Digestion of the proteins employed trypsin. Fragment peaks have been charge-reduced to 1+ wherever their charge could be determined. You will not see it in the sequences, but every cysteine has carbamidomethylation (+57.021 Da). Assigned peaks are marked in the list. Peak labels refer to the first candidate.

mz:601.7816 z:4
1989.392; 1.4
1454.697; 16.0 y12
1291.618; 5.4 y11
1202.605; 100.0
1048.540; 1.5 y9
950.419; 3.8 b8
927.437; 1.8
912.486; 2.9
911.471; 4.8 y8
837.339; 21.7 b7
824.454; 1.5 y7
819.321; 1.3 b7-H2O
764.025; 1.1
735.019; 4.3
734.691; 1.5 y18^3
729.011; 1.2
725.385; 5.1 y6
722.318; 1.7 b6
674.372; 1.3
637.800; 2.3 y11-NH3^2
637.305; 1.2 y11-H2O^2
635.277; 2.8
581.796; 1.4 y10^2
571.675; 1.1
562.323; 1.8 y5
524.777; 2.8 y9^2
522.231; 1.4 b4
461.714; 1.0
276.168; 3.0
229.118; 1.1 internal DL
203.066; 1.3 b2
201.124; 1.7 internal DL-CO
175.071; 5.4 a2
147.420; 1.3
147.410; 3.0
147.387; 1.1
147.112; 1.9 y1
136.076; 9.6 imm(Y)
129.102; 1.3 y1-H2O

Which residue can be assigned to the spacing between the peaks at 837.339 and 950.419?
That is a gap of 113.080, so it matches leucine or isoleucine (L/I) (residue mass 113.084).

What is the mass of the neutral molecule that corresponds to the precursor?
The value is 2403.097 Da, the product of (m/z − 1.00728) and 4.

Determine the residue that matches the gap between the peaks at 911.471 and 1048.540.
Observed 137.069, residue mass 137.059, matched to histidine (H).

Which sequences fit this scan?
#1 DSYRAEDLYENHSVYSSQIK - very strong